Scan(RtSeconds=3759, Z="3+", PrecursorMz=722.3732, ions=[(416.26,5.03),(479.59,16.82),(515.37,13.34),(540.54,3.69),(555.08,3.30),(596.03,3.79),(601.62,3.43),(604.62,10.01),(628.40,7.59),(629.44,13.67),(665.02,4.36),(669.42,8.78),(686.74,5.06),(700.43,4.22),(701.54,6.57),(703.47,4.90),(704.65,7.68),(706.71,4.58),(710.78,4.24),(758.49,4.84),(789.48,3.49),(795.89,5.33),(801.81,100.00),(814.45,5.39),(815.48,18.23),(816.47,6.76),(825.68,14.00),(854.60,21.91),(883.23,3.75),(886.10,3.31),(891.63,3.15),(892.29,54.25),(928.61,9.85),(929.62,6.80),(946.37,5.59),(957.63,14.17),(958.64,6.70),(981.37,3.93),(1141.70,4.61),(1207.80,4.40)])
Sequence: GGLHTVAVMN[+0.9840]VGAPAAGMNAAVR - outside chance, 20%; or GGLHTVAVMNVGAPAAGMNAAVR at M+1 - outside chance, 10%
Observed mass: 2164.098 Da
Marked peaks, taking the likeliest candidate:
416.26 → y(4)
479.59 → y(10)++
604.62 → b(13)++
700.43 → y(7)-H2O
789.48 → y(8)
892.29 → y(19)-H2O++
946.37 → b(21)++
957.63 → y(10)
958.64 → y(10) isotope
981.37 → b(10)

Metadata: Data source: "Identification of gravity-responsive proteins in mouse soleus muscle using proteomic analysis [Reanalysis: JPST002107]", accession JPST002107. The biological material was derived from Mus musculus. The digest was prepared with trypsin. Spectra were acquired by CID fragmentation; the instrument was LTQ Orbitrap Elite. Fragment tolerance: 0.5 m/z.